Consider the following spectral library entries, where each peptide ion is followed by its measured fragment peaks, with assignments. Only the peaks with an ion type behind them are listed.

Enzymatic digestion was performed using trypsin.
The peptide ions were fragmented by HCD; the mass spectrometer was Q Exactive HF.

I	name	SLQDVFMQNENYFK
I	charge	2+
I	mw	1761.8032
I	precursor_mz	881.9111
Peak | mass/charge | Relative intensity | assignment
1 | 120.081 | 773 | F immonium
2 | 129.102 | 442 | y1-H2O
3 | 130.086 | 194 | y1-NH3
4 | 136.076 | 999 | Y immonium
5 | 147.113 | 349 | y1
6 | 173.129 | 808 | a2
7 | 183.113 | 121 | b2-H2O
8 | 201.124 | 575 | b2
9 | 216.098 | 140 | internal QD-CO
10 | 242.151 | 131 | internal LQ
11 | 244.093 | 739 | internal QD
12 | 294.182 | 203 | y2
13 | 329.184 | 146 | b3
14 | 343.161 | 161 | internal QDV
15 | 357.176 | 141 | internal LQD
16 | 444.211 | 358 | b4
17 | 457.248 | 117 | y3
18 | 515.284 | 78 | a5
19 | 543.281 | 81 | b5
20 | 571.289 | 194 | y4
21 | 700.331 | 115 | y5
22 | 814.373 | 206 | y6
23 | 924.421 | 81 | y7-H2O
24 | 925.408 | 154 | y7-NH3
25 | 942.443 | 302 | y7
26 | 1073.473 | 327 | y8
27 | 1203.525 | 80 | y9-NH3
28 | 1220.543 | 545 | y9
29 | 1319.610 | 127 | y10
30 | 1434.642 | 148 | y11
Assignment confidence: very strong, 99%

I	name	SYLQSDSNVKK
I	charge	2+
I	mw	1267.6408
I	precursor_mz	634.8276
Peak | mass/charge | Relative intensity | assignment
1 | 129.102 | 194 | y1-H2O
2 | 130.086 | 59 | y1-NH3
3 | 136.076 | 135 | Y immonium
4 | 147.113 | 96 | y1
5 | 202.082 | 12 | internal SN
6 | 203.066 | 11 | internal SD
7 | 216.098 | 16 | internal QS
8 | 223.108 | 999 | a2
9 | 228.170 | 20 | internal VK
10 | 242.150 | 115 | internal LQ
11 | 249.160 | 42 | internal YL-CO
12 | 251.103 | 520 | b2
13 | 257.197 | 17 | y2-H2O
14 | 275.207 | 103 | y2
15 | 277.154 | 13 | internal YL
16 | 317.109 | 13 | internal DSN
17 | 329.182 | 14 | internal LQS
18 | 364.187 | 66 | b3
19 | 374.277 | 24 | y3
20 | 404.140 | 28 | internal SDSN
21 | 475.215 | 17 | b4-NH3
22 | 488.320 | 14 | y4
23 | 575.350 | 79 | y5
24 | 690.377 | 61 | y6
25 | 759.395 | 24 | y7-H2O
26 | 760.385 | 19 | y7-NH3
27 | 777.409 | 316 | y7
28 | 887.457 | 54 | y8-H2O
29 | 888.443 | 144 | y8-NH3
30 | 905.468 | 182 | y8
31 | 1000.545 | 11 | y9-H2O
32 | 1001.543 | 12 | y9-H2O M+1
33 | 1018.552 | 159 | y9
Assignment confidence: very strong, 99%

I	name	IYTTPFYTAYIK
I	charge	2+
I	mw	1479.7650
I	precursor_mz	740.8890
Peak | mass/charge | Relative intensity | assignment
1 | 120.081 | 311 | F immonium
2 | 129.102 | 184 | y1-H2O
3 | 130.086 | 129 | y1-NH3
4 | 136.076 | 999 | Y immonium
5 | 147.113 | 177 | y1
6 | 185.092 | 135 | internal TT-H2O
7 | 203.103 | 47 | internal TT
8 | 217.134 | 72 | internal PF-CO
9 | 245.129 | 87 | internal PF
10 | 247.109 | 47 | internal YT-H2O
11 | 249.160 | 577 | a2
12 | 260.195 | 46 | y2
13 | 265.118 | 64 | internal YT
14 | 277.155 | 253 | b2
15 | 360.193 | 150 | b3-H2O
16 | 378.203 | 75 | b3
17 | 408.192 | 64 | internal PFY
18 | 423.260 | 61 | y3
19 | 494.301 | 63 | y4
20 | 509.240 | 53 | internal TPFY
21 | 580.279 | 83 | internal PFYTA
22 | 595.348 | 85 | y5
23 | 743.340 | 121 | internal PFYTAY
24 | 758.411 | 99 | y6
25 | 905.479 | 70 | y7
26 | 1002.531 | 310 | y8
27 | 1103.586 | 70 | y9
28 | 1204.628 | 103 | y10
Assignment confidence: very strong, 99%